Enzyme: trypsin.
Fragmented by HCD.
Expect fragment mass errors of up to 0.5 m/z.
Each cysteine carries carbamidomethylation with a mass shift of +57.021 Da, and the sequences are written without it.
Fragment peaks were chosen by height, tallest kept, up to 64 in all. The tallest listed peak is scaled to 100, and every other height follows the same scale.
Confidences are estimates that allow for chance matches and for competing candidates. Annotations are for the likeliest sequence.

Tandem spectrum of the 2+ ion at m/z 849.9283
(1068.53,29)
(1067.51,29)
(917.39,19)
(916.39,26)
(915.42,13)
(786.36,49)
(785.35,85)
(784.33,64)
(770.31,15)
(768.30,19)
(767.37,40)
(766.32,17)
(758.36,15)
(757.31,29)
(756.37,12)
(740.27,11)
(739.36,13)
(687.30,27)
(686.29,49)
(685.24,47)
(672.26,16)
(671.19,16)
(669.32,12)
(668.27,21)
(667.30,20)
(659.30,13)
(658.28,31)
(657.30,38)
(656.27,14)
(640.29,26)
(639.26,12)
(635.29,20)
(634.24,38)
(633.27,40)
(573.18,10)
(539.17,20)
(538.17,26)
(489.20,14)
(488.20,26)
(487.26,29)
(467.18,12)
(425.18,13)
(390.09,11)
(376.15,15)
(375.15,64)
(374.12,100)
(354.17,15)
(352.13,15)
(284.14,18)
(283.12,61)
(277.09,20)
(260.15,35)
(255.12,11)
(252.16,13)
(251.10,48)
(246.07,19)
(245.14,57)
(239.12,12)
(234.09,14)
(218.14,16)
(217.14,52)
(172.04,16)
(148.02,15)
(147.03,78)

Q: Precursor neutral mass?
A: 1697.842 Da, found by subtracting 1.00728 from the m/z and multiplying the difference by 2.

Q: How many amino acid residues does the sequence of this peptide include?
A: Residue count: 15.

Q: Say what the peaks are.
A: 147.03 -> y(1) +Q | 260.15 -> y(2) +L | 633.27 -> y(5) +PFE | 915.42 -> y(8) +PGQ | 251.10 -> b(2) +LH | 352.13 -> b(3) +T | 467.18 -> b(4) +D | 538.17 -> b(5) +A | 685.24 -> b(6) +F | 784.33 -> b(7) +V | 667.30 -> b(6)-18 | 766.32 -> b(7)-18 | 657.30 -> a(6) | 756.37 -> a(7)

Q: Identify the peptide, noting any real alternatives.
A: LHTDAFVPGQPFELQ (99%)

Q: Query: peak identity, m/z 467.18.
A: At m/z 467.18: b(4), corresponding to the first 4 residues (LHTD), charge 1+.

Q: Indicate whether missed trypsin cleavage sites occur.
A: No missed sites.

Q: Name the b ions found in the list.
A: b2, b3, b4, b5, b6 and b7.